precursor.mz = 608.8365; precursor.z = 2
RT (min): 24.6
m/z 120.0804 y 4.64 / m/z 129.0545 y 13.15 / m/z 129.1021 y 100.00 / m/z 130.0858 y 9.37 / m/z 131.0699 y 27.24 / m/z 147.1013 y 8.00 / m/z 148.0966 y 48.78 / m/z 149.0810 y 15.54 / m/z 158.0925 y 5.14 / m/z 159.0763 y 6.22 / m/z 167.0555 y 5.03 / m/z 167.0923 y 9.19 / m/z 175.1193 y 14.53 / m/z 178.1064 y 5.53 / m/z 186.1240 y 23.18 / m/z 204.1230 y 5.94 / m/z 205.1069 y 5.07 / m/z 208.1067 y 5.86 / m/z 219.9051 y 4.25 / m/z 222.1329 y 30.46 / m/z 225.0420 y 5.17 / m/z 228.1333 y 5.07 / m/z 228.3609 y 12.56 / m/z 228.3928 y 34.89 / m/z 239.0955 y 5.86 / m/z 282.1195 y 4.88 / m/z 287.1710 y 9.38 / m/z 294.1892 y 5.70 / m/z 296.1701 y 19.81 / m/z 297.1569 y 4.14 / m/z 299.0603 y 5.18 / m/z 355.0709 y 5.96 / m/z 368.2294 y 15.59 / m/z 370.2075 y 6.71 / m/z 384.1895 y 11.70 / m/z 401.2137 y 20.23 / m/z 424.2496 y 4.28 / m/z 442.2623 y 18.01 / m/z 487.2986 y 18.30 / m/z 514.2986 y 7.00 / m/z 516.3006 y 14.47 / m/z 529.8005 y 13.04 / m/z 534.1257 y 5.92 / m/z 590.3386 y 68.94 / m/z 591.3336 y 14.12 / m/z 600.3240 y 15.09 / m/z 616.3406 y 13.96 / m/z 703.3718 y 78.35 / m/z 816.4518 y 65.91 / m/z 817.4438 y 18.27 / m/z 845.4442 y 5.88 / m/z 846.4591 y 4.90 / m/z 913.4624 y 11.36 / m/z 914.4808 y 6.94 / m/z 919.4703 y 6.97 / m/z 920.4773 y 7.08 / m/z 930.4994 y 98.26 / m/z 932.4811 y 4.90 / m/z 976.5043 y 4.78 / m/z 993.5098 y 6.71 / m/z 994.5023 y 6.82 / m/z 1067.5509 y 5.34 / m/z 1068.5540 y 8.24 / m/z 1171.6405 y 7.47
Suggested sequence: TGKNLSEAQLR [0.99]
Mods: none | Molecular formula: C50H89N17O18 | Error: +1.1 ppm | Backbone bonds with an ion: 7 of 10 | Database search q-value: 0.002 | Protein: Calmodulin-like protein 5 (CALML5, Q9NZT1) | Neutral mass: 1215.658 Da
Ions assigned:
m/z 120.0804 y 4.64 assignment unassigned / m/z 129.0545 y 13.15 assignment unassigned / m/z 129.1021 y 100.00 assignment unassigned / m/z 130.0858 y 9.37 assignment unassigned / m/z 131.0699 y 27.24 assignment unassigned / m/z 147.1013 y 8.00 assignment unassigned / m/z 148.0966 y 48.78 assignment unassigned / m/z 149.0810 y 15.54 assignment unassigned / m/z 158.0925 y 5.14 assignment y(1)-17 / m/z 159.0763 y 6.22 assignment b(2) / m/z 167.0555 y 5.03 assignment unassigned / m/z 167.0923 y 9.19 assignment unassigned / m/z 175.1193 y 14.53 assignment y(1) / m/z 178.1064 y 5.53 assignment unassigned / m/z 186.1240 y 23.18 assignment unassigned / m/z 204.1230 y 5.94 assignment unassigned / m/z 205.1069 y 5.07 assignment unassigned / m/z 208.1067 y 5.86 assignment unassigned / m/z 219.9051 y 4.25 assignment unassigned / m/z 222.1329 y 30.46 assignment unassigned / m/z 225.0420 y 5.17 assignment unassigned / m/z 228.1333 y 5.07 assignment unassigned / m/z 228.3609 y 12.56 assignment unassigned / m/z 228.3928 y 34.89 assignment unassigned / m/z 239.0955 y 5.86 assignment unassigned / m/z 282.1195 y 4.88 assignment unassigned / m/z 287.1710 y 9.38 assignment b(3) / m/z 294.1892 y 5.70 assignment unassigned / m/z 296.1701 y 19.81 assignment unassigned / m/z 297.1569 y 4.14 assignment unassigned / m/z 299.0603 y 5.18 assignment unassigned / m/z 355.0709 y 5.96 assignment unassigned / m/z 368.2294 y 15.59 assignment unassigned / m/z 370.2075 y 6.71 assignment unassigned / m/z 384.1895 y 11.70 assignment b(4)-17 / m/z 401.2137 y 20.23 assignment b(4) / m/z 424.2496 y 4.28 assignment unassigned / m/z 442.2623 y 18.01 assignment unassigned / m/z 487.2986 y 18.30 assignment y(4) / m/z 514.2986 y 7.00 assignment b(5) / m/z 516.3006 y 14.47 assignment unassigned / m/z 529.8005 y 13.04 assignment y(9)^2 / m/z 534.1257 y 5.92 assignment unassigned / m/z 590.3386 y 68.94 assignment unassigned / m/z 591.3336 y 14.12 assignment unassigned / m/z 600.3240 y 15.09 assignment p-17^2 / m/z 616.3406 y 13.96 assignment y(5) / m/z 703.3718 y 78.35 assignment y(6) / m/z 816.4518 y 65.91 assignment y(7) / m/z 817.4438 y 18.27 assignment unassigned / m/z 845.4442 y 5.88 assignment unassigned / m/z 846.4591 y 4.90 assignment unassigned / m/z 913.4624 y 11.36 assignment unassigned / m/z 914.4808 y 6.94 assignment unassigned / m/z 919.4703 y 6.97 assignment unassigned / m/z 920.4773 y 7.08 assignment unassigned / m/z 930.4994 y 98.26 assignment y(8) / m/z 932.4811 y 4.90 assignment unassigned / m/z 976.5043 y 4.78 assignment unassigned / m/z 993.5098 y 6.71 assignment unassigned / m/z 994.5023 y 6.82 assignment unassigned / m/z 1067.5509 y 5.34 assignment unassigned / m/z 1068.5540 y 8.24 assignment unassigned / m/z 1171.6405 y 7.47 assignment unassigned

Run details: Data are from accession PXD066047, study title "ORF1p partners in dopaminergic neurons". Species listed for the study: Homo sapiens and Mus musculus. The proteins were cleaved with trypsin. Recorded with HCD fragmentation (instrument: Orbitrap Exploris 480).